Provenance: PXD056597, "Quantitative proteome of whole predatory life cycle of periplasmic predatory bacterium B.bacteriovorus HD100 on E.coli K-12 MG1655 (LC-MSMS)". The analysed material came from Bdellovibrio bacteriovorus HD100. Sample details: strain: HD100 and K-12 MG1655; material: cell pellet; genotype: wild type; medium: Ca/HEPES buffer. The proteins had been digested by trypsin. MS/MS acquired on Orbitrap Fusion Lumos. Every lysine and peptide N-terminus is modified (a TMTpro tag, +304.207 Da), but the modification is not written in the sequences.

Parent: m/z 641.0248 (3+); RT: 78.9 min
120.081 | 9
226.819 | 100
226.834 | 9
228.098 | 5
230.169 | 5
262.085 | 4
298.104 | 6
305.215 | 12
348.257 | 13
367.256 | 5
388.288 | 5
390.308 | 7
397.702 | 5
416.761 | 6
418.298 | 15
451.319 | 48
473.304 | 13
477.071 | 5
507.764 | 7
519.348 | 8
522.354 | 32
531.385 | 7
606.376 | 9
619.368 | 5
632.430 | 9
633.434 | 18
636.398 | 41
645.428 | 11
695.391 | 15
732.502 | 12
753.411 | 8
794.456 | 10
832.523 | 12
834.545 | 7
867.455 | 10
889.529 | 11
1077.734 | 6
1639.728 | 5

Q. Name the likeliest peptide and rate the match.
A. STLM(ox)NFLVDEK
Confidence: 99%

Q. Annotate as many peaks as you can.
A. [(451.319, "y1"), (695.391, "y3"), (794.456, "y4"), (606.376, "b3"), (753.411, "b4"), (867.455, "b5"), (889.529, "y5-H2O"), (120.081, "F immonium"), (305.215, "whole tag")]

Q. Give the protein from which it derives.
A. GTPase Era (era, Q6MLR4), residues 19 to 29.

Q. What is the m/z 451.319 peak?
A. m/z 451.319 corresponds to y1, i.e. the last residue (K), charge 1+.